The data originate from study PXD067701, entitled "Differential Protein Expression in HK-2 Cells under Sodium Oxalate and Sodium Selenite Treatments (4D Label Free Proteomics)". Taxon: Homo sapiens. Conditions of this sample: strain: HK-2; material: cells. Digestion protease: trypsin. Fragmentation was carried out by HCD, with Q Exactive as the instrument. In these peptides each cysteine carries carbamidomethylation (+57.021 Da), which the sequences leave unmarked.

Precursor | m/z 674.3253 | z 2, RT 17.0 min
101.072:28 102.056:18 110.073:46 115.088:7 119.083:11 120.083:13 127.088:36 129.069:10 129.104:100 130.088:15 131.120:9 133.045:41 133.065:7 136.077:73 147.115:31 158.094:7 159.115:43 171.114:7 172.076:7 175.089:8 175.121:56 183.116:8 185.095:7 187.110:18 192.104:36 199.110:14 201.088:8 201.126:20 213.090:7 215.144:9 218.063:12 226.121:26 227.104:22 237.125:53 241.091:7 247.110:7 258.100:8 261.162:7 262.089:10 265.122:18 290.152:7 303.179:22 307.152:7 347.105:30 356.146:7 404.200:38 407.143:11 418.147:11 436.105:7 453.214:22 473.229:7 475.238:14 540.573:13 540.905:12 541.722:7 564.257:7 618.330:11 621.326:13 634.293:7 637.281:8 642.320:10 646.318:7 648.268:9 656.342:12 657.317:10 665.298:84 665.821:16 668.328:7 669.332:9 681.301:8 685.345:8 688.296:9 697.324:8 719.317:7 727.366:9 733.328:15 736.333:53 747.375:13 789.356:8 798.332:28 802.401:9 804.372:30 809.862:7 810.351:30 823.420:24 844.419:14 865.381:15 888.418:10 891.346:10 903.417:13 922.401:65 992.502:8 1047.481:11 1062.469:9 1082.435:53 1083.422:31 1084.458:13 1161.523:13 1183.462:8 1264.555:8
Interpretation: SVNGSVAEEAPCK (confident)
Elemental formula: C54H90N16O22S | Monoisotopic mass: 1346.6136 Da | Error: +16.6 ppm | Matched intensity: 22% | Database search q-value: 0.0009 | From protein: A-kinase anchor protein 17A (AKAP17A, Q02040) | Protein positions: 511-523 | Taxon: Homo sapiens | Observed mass: 1346.636 Da | Order not fixed by the main ion series: S1-V2, G4-S5
Labelled peaks: y1 147.115, y2 307.152, y3 404.200, y4 475.238, y6 733.328, y7 804.372, y8 903.417, y10 1047.481, y11 1161.523, b2 187.110, y1-H2O 129.104, y1-NH3 130.088, a2 159.115, E immonium 102.056, C(cam) immonium 133.045